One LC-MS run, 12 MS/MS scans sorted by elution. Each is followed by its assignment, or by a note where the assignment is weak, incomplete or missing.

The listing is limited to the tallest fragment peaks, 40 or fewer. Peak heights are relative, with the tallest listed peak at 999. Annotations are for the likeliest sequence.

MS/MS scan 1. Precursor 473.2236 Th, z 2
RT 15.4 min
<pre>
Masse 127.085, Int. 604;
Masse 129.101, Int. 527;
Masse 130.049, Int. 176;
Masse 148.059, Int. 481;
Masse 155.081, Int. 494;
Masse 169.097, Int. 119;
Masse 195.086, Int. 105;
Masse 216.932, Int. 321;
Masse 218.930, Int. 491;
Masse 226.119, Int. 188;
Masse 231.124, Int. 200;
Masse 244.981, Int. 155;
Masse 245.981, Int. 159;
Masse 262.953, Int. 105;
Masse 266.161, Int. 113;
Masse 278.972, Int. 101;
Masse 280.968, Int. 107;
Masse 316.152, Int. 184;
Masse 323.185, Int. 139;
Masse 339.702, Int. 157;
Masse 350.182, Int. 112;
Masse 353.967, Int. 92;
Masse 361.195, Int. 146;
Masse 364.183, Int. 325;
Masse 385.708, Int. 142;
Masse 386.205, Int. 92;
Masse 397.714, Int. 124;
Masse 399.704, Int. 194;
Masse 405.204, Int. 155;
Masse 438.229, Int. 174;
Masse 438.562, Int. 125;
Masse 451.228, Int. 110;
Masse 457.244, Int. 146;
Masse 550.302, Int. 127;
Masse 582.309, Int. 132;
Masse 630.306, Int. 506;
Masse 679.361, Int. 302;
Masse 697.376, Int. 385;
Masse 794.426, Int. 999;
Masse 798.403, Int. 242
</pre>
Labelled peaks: y1 = 148.06; y3 = 316.15; b2 = 266.16; b3 = 323.19; b6 = 630.31; b7++ = 364.18; b8 = 798.40; b8++ = 399.70; y1-H2O = 130.05; int GPA = 226.12
Ranked matches: {"KHGSYGPAE": "very high"}

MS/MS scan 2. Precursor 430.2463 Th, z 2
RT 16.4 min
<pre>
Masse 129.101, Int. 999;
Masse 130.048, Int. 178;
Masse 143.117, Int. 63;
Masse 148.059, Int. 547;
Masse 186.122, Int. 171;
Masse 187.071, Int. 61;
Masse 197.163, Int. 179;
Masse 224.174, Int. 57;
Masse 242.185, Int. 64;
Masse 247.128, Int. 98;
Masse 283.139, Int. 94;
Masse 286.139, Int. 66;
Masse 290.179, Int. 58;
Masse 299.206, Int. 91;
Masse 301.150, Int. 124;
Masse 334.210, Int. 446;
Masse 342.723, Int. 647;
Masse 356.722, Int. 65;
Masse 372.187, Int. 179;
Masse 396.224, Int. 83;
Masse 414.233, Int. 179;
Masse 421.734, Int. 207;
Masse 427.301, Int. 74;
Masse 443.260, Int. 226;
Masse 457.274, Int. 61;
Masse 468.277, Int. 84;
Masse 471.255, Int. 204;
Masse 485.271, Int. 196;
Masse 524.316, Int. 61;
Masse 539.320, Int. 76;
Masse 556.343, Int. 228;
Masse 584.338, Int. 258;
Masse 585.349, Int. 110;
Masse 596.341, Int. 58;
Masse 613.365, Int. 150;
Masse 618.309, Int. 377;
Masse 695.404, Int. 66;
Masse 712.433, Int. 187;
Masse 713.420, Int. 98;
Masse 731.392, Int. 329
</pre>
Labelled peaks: y1 = 148.06; y2 = 247.13; y6 = 618.31; y7 = 731.39; b2 = 242.19; b3 = 299.21; b4 = 427.30; b6 = 613.37; b7 = 712.43; b7++ = 356.72; y1-H2O = 130.05; b2-H2O = 224.17; b5-H2O = 524.32; b6-NH3 = 596.34; b7-NH3 = 695.40; prec-NH3++ = 421.73; int DAV = 286.14; int GKD = 301.15; int GKDA = 372.19; int LGKD = 414.23
Ranked matches: {"KLGKDAVE": "very high"}

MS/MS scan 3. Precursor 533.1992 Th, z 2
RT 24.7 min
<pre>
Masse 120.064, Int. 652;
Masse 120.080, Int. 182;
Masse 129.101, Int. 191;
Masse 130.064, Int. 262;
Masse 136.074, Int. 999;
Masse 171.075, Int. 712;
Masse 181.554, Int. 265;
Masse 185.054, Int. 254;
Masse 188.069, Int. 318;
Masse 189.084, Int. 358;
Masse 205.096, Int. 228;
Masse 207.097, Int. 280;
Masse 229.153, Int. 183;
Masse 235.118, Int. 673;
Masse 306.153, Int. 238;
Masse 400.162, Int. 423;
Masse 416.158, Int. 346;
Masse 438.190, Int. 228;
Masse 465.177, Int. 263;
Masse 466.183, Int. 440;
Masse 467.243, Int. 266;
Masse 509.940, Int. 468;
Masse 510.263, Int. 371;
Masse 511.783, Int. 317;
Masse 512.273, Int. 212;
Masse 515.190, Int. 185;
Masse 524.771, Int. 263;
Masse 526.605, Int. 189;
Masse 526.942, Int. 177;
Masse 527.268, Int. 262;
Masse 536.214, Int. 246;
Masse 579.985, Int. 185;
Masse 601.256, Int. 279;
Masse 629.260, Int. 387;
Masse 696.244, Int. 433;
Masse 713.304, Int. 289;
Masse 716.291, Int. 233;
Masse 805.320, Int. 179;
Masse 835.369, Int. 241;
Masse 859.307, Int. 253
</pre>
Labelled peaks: y1 = 120.06; y2 = 207.10; b4 = 465.18; b5 = 536.21; b6 = 696.24; b7 = 859.31; y2-H2O = 189.08; imm(Y) = 136.07
Ranked matches: {"DDPHAC(+57.02)YST": "high"}

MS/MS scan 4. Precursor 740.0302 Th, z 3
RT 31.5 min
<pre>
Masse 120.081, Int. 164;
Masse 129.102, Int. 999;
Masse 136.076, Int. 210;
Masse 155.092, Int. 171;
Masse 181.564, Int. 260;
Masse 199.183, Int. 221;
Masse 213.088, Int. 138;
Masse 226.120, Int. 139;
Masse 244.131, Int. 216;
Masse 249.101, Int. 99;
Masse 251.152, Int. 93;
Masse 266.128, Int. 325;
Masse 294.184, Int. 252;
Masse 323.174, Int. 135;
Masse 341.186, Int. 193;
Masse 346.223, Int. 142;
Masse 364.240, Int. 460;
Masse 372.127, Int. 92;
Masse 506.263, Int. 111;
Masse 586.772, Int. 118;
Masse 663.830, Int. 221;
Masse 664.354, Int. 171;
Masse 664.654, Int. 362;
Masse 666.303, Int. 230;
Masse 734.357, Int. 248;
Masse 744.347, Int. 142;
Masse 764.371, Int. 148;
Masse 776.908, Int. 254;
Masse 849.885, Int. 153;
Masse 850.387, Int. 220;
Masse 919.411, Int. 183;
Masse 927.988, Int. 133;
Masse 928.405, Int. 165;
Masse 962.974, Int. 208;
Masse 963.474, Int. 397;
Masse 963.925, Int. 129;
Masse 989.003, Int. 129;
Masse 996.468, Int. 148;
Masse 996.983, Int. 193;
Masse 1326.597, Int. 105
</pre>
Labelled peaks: y2 = 294.18; y4 = 506.26; y5 = 666.30; y13++ = 764.37; y17++ = 996.47; y17+++ = 664.65; b3 = 364.24; b14++ = 776.91; b17++ = 962.97; y16-NH3++ = 919.41; b3-H2O = 346.22; a2 = 199.18; prec-NH3+++ = 734.36; int PDK = 341.19; imm(F) = 120.08; b17++ isotope = 963.47
Ranked matches: {"LLHQQAKFGRNGSDC(+57.02)PDKF": "high"}

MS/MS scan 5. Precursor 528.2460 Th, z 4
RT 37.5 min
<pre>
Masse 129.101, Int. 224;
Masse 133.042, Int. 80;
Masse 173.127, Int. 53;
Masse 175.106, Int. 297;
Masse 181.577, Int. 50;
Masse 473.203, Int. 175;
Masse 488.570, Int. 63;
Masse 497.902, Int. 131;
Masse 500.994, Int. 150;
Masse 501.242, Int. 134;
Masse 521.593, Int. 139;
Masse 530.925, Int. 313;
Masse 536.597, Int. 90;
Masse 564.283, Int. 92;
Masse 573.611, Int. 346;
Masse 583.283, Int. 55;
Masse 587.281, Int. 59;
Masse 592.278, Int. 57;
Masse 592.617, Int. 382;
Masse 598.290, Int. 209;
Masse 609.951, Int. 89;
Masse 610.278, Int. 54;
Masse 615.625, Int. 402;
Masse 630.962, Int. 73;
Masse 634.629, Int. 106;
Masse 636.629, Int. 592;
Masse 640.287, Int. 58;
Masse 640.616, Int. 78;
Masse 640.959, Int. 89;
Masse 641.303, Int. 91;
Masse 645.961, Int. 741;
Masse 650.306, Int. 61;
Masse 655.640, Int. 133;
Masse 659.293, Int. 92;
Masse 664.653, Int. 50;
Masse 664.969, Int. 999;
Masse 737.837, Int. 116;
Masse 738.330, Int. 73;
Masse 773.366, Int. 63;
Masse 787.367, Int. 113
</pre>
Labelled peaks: y10++ = 598.29; b5 = 640.29; b6 = 787.37; b11++ = 659.29; imm(C(cam)) = 133.04
Ranked matches: {"IQHTC(+57.02)FQDESAKQQVYQ": "high"}

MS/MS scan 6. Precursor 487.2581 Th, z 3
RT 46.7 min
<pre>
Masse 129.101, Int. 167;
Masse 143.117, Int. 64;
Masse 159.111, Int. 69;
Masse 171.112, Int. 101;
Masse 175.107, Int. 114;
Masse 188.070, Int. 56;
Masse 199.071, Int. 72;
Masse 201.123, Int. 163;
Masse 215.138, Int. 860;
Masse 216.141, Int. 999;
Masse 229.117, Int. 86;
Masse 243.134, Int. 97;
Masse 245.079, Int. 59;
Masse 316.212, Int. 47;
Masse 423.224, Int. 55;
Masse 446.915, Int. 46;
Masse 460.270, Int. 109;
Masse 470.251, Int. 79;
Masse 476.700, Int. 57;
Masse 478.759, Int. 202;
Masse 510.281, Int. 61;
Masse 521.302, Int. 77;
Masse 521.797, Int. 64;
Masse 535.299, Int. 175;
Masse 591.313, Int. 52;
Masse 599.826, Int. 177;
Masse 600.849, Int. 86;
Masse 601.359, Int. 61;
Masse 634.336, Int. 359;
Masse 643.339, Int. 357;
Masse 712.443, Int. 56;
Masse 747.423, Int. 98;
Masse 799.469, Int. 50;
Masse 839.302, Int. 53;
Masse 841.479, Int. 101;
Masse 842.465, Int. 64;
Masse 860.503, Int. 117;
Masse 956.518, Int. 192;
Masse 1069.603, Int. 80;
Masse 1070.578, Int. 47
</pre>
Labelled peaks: y2 = 175.11; b7 = 712.44; b8 = 841.48; b9 = 956.52; b9++ = 478.76; b10 = 1069.60; b10++ = 535.30; b11++ = 599.83; b12++ = 643.34; b9-NH3++ = 470.25; b11-NH3++ = 591.31; b12-H2O++ = 634.34
Ranked matches: {"KLGKDAVEDLESVG": "high"}

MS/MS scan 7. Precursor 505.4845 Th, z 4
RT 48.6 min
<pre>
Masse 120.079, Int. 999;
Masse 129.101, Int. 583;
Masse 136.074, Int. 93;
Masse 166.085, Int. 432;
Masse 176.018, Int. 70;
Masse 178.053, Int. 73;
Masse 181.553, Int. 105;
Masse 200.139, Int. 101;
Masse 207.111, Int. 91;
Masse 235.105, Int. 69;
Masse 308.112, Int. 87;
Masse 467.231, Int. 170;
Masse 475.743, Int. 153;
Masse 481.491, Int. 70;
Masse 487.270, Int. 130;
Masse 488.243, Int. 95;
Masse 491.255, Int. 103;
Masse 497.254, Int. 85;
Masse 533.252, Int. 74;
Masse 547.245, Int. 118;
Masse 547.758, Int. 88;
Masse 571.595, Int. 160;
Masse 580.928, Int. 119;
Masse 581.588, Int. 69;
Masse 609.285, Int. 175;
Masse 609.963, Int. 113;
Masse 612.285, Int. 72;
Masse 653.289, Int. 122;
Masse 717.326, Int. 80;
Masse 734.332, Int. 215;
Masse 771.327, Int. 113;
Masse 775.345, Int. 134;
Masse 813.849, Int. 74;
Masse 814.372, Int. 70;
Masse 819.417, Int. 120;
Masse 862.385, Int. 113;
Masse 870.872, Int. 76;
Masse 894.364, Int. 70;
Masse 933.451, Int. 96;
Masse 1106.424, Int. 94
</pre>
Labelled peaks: y1 = 166.09; b2 = 200.14; b9 = 933.45; b9++ = 467.23; b10++ = 547.25; b12++ = 653.29; b13++ = 717.33; b15++ = 870.87; b15+++ = 580.93; b15-NH3++ = 862.39; imm(F) = 120.08
Ranked matches: {"AKFGRNGSDC(+57.02)PDKFC(+57.02)LF": "high"}

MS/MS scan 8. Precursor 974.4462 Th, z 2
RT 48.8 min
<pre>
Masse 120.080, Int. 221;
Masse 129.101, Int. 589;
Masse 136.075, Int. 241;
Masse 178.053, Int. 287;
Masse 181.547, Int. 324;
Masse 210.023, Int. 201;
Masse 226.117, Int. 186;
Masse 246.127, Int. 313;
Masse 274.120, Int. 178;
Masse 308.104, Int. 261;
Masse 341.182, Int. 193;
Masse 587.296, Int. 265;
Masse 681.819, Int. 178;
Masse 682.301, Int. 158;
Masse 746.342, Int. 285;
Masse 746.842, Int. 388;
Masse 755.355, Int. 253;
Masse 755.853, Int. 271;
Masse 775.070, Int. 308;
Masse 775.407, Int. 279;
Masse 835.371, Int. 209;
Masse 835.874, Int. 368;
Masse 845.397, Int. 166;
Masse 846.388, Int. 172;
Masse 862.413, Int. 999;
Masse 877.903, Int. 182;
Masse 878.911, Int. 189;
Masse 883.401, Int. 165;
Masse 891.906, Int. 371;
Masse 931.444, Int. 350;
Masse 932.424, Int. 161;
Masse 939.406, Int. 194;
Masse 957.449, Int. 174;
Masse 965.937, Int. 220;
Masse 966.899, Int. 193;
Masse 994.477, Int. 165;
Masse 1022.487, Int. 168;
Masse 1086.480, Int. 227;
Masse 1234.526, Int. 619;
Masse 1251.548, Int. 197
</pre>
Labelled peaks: y8 = 1086.48; b8 = 862.41; b11 = 1234.53; b12++ = 681.82; b13++ = 755.36; b14++ = 835.37; b15++ = 891.91; b8-NH3 = 845.40; b13-H2O++ = 746.34; b13-NH3++ = 746.84; b15-NH3++ = 883.40; prec-NH3++ = 965.94; int PDK = 341.18; imm(F) = 120.08; b13++ isotope = 755.85; b14++ isotope = 835.87
Ranked matches: {"KFGRNGSDC(+57.02)PDKFC(+57.02)LF": "high"}

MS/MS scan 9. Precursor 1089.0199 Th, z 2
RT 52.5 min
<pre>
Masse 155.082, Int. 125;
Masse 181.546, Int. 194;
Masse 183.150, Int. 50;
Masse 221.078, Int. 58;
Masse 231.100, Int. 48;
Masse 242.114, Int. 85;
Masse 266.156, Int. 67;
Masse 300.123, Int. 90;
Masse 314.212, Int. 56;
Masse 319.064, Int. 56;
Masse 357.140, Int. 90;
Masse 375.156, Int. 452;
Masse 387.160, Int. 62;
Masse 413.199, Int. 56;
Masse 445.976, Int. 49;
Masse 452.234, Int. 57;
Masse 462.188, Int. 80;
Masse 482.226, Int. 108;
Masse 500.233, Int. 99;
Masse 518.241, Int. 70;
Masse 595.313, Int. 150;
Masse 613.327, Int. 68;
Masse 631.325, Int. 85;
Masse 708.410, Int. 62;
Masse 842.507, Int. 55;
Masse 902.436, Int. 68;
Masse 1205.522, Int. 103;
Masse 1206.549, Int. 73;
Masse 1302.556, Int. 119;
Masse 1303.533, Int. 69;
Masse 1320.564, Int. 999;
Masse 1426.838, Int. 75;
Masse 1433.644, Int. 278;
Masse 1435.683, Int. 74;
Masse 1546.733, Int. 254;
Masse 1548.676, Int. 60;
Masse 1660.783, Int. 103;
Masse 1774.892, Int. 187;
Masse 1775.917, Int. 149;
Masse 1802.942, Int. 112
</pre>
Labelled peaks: y2 = 221.08; y4 = 375.16; y5 = 462.19; y12 = 1320.56; y13 = 1433.64; y14 = 1546.73; b5 = 518.24; b6 = 631.33; b16 = 1802.94; y4-H2O = 357.14; y12-H2O = 1302.56; y12-NH3 = 1303.53; b4-H2O = 413.20; b5-H2O = 500.23; b6-H2O = 613.33; int PG = 155.08; int TE = 231.10; int SPG = 242.11; int SIL = 314.21
Ranked matches: {"LSTESILIPRQSETC(+57.02)SPGSD": "high"}

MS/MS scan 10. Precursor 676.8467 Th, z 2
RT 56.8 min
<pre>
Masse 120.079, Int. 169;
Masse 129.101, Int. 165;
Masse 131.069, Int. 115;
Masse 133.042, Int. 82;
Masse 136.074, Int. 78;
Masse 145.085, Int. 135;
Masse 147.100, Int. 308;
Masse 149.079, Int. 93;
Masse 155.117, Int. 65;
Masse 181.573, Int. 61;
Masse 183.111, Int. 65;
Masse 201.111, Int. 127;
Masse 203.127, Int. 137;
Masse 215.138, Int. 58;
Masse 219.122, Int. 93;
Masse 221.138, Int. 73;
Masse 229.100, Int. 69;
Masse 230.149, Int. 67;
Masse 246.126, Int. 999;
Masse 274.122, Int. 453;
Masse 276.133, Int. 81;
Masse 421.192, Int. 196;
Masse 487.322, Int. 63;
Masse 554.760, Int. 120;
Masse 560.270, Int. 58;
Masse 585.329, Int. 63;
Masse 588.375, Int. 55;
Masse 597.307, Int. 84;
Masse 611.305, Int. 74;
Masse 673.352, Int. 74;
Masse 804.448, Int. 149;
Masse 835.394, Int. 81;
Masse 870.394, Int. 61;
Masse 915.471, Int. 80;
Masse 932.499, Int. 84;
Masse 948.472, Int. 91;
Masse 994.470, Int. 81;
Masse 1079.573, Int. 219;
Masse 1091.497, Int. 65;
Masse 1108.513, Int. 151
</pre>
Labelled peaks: y4 = 487.32; y5 = 588.38; y7 = 804.45; y8 = 932.50; y9 = 1079.57; b2 = 274.12; b3 = 421.19; b8 = 994.47; b9 = 1108.51; b9++ = 554.76; b10++ = 611.31; y8-NH3 = 915.47; b9-NH3 = 1091.50; a1 = 133.04; a2 = 246.13; int TK = 230.15; int FQ = 276.13; imm(F) = 120.08
Ranked matches: {"C(+57.02)LFQSETKNLL": "very high"}

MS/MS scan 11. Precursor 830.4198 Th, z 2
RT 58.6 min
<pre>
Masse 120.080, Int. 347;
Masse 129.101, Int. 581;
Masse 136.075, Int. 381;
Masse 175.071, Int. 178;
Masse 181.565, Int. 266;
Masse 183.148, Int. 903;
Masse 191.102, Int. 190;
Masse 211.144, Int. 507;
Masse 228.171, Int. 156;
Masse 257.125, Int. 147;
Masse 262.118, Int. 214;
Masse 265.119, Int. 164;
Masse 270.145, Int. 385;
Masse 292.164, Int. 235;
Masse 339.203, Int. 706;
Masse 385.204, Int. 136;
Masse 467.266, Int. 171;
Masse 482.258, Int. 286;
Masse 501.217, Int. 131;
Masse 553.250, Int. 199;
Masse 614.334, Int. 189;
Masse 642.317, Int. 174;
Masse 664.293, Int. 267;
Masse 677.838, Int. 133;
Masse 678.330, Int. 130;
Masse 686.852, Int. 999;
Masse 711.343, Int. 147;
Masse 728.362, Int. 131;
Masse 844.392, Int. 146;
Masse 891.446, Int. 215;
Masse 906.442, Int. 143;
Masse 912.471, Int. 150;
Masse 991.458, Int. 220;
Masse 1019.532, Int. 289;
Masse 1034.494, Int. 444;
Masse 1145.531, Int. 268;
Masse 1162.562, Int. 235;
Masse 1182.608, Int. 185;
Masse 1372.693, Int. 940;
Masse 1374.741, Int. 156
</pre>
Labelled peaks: y2 = 191.10; y4 = 482.26; y7 = 906.44; y9 = 1034.49; y10 = 1162.56; y12 = 1372.69; y12++ = 686.85; b2 = 175.07; b4 = 385.20; y10-NH3 = 1145.53; y12-H2O++ = 677.84; y12-NH3++ = 678.33; b3-H2O = 270.15; int IP-CO = 183.15; int IP = 211.14; int QGA = 257.13; int FN = 262.12; int YT = 265.12; int YK = 292.16; int PLQ = 339.20; int PLQGAF = 614.33; imm(F) = 120.08; imm(Y) = 136.08
Ranked matches: {"SSIPLQGAFNYKYTA": "very high"}

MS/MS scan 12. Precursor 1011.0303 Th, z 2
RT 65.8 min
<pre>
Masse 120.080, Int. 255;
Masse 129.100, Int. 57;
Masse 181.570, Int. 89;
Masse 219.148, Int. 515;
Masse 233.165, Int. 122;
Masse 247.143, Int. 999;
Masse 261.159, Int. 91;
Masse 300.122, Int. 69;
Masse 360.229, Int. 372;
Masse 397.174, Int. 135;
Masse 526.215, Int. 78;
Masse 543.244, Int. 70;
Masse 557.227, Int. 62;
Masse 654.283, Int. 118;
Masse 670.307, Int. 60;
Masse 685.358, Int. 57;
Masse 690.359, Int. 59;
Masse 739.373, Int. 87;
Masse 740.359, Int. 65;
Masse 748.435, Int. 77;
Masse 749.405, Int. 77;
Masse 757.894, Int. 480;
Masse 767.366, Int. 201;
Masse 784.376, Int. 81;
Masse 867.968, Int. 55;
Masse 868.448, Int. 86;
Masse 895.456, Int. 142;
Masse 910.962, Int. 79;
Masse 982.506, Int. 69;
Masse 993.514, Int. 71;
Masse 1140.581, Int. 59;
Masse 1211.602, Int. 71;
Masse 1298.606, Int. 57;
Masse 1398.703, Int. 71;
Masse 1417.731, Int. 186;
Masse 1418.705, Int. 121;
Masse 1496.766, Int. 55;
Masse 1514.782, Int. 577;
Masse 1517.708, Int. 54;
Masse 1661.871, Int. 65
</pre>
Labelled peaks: y8 = 748.44; y14 = 1417.73; y15 = 1514.78; y15++ = 757.89; y16 = 1661.87; b2 = 247.14; b3 = 360.23; y15-H2O = 1496.77; a2 = 219.15; int PSD = 300.12; int PPSD = 397.17; int PPSDE = 526.22; int PSDEQ = 557.23; int PPSDEQ = 654.28; int PSDEQL = 670.31; imm(F) = 120.08
Ranked matches: {"VFIFPPSDEQLKSGTASVV": "low"}

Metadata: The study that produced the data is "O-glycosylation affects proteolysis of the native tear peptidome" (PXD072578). The origin of the sample is Homo sapiens. Experimental condition: material: tear fluid; extract: endogenous peptides (10 kDa filtrate). Was there a digestion step? No, the peptides were measured without protease treatment. Peptides were fragmented with HCD and the spectra were recorded on Orbitrap Eclipse.